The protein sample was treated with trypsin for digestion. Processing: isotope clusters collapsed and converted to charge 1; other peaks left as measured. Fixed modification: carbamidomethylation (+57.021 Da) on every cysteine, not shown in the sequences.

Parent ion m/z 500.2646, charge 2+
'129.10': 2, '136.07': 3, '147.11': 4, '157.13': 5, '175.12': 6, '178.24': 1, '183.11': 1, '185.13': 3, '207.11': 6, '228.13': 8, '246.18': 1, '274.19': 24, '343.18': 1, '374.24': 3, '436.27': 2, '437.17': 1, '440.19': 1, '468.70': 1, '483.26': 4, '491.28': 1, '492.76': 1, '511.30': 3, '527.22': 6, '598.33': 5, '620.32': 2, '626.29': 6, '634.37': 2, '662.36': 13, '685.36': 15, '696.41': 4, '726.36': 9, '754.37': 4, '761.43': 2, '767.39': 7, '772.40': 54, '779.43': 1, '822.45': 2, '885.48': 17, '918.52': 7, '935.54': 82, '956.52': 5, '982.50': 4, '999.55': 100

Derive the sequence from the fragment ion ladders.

The precursor m/z of 500.2646 at charge 2+ translates to a neutral mass of 998.515 Da.

y fragments, read from the C-terminus, starting with one water and one proton (19.018):
y1 147.11: +128.09 = K
y2 246.18: +99.07 = V
y3 374.24: +128.06 = Q
y4 511.30: +137.06 = H
y5 598.33: +87.03 = S
y6 685.36: +87.03 = S
y7 772.40: +87.04 = S
y8 885.48: +113.08 = L/I
Between the last y ion and the whole peptide (MH+): 114.04 = tentatively N, or G + G

Starting from a proton (1.007), the b series reads from the N-terminus:
b2 228.13: +227.12 = a gap consistent with A + R, or L/I + N, or Q + V
b 626.29: +398.16 = unidentified residues
Step from the final b ion to the whole peptide (MH+ - H2O): 355.22 = unidentified residues

What the steps support is (114.04 Da)LSSSHQVK; they leave the rest open. Each L may be isoleucine.

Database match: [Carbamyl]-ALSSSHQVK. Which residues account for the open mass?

[Carbamyl]-A weighs 114.043, for the gap of 114.04.
The peptide's calculated mass is 998.515 Da.

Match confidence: 90%
Peak annotations:
- 129.10: y(1)-H2O
- 147.11: y(1)
- 228.13: b(2)
- 246.18: y(2)
- 343.18: y(6)(2+)
- 374.24: y(3)
- 440.19: int(SSHQ)
- 511.30: y(4)
- 598.33: y(5)
- 626.29: b(6)
- 685.36: y(6)
- 772.40: y(7)
- 885.48: y(8)